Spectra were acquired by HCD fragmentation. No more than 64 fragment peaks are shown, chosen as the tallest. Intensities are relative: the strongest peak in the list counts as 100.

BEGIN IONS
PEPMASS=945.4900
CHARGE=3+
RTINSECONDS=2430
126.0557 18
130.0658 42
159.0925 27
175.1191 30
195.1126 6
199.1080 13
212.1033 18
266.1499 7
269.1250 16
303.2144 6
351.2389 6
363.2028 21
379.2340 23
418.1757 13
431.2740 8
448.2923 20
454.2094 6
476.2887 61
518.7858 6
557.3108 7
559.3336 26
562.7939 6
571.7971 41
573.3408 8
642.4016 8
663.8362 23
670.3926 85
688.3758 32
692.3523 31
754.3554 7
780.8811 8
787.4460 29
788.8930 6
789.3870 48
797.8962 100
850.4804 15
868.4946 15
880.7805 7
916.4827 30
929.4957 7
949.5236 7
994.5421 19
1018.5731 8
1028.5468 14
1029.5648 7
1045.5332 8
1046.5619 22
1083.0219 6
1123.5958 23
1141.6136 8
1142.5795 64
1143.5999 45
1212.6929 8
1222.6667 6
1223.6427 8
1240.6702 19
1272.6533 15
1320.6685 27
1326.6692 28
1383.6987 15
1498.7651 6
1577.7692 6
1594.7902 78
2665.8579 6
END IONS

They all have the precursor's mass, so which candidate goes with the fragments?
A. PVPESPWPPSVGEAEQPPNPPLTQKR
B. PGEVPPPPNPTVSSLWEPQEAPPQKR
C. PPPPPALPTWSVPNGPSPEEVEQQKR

Candidate C.

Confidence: 0.99
Peak assignments: {"159.0925": "immonium W", "175.1191": "y1", "195.1126": "b2", "199.1080": "internal-PT", "212.1033": "internal-PN", "266.1499": "internal-PPA", "269.1250": "internal-PNG", "303.2144": "y2", "363.2028": "internal-PPPA", "379.2340": "internal-PPAL", "431.2740": "y3", "476.2887": "internal-PPPAL", "557.3108": "b6", "559.3336": "y4", "562.7939": "y9-H2O++", "571.7971": "y9++", "573.3408": "internal-PPPPAL", "642.4016": "a7", "663.8362": "y11++", "670.3926": "b7", "688.3758": "y5", "692.3523": "y12++", "787.4460": "y6", "788.8930": "y14-H2O++", "789.3870": "y14-NH3++", "797.8962": "y14++", "850.4804": "b9-H2O", "868.4946": "b9", "916.4827": "y7", "1045.5332": "y8", "1083.0219": "y19++", "1123.5958": "b11-H2O", "1141.6136": "b11", "1142.5795": "y9", "1222.6667": "b12-H2O", "1223.6427": "y22++", "1240.6702": "b12", "1320.6685": "y24++", "1326.6692": "y11", "1383.6987": "y12", "1577.7692": "y14-NH3", "1594.7902": "y14"}